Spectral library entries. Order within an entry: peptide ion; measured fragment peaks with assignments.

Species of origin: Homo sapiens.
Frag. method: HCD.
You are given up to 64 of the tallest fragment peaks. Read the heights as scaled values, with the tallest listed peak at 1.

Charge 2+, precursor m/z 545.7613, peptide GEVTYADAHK
110.072 0.08 immonium H
129.103 0.14 y1-H2O
141.066 0.11
147.114 0.09 y1
159.077 0.31 a2
173.129 0.11 int VT-CO
175.120 0.08
183.114 0.06 int VT-H2O
187.072 0.72 b2
201.124 0.15 int VT
213.196 0.06
213.993 0.11
242.000 0.05
244.130 0.17
267.120 0.12
269.485 0.06
270.537 0.06
284.009 0.15
284.174 0.24 y2
286.141 0.27 b3
300.958 0.11
315.112 0.16
346.591 0.07
355.209 0.13 y3
370.998 0.11
375.200 0.08
387.191 0.11 b4
389.008 0.09
452.731 0.09 y8++
453.228 0.09
453.976 0.28
465.957 0.25
470.239 0.09 y4
497.919 0.10
541.278 0.48 y5
704.337 0.74 y6
787.371 0.09 y7-H2O
805.388 1.00 y7
904.452 0.11 y8
983.632 0.09
987.140 0.10
Confidence: very high, 99%

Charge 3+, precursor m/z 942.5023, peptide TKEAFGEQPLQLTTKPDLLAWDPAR
201.087 0.29 int EA
258.109 0.03 int EQ
295.432 0.03
326.171 0.05 int PDL
330.143 0.07 int EAF-H2O
334.139 0.18 int FGE
339.203 0.05 int QPL
343.209 0.80 y3
348.155 0.05 int EAF
387.164 0.07
462.198 0.16 int FGEQ
516.209 0.17
533.235 0.04
534.226 0.05
551.249 0.04
553.337 0.03 int PLQLT
644.329 0.10
647.340 0.04
662.280 0.07
692.381 0.04
715.352 0.06 y6
742.398 0.16 y13++
782.473 0.05
798.938 0.07 y14++
799.432 0.23
828.448 0.04 y7
829.432 0.04
854.458 0.07 y15-NH3++
860.413 0.04
862.965 0.05 y15++
920.013 0.05
921.473 0.04
922.480 0.05
932.479 0.04
966.447 0.04
968.037 1.00 y17++
1023.557 0.28 y18-NH3++
1032.074 0.25 y18++
1096.579 0.13 y19++
1116.584 0.05 y20-NH3++
1125.103 0.35 y20++
1133.578 0.04
1153.608 0.21 y10
1154.597 0.26
1176.639 0.04
1177.643 0.11
1190.615 0.04
1198.632 0.20 y21++
1504.830 0.05
Confidence: very high, 99%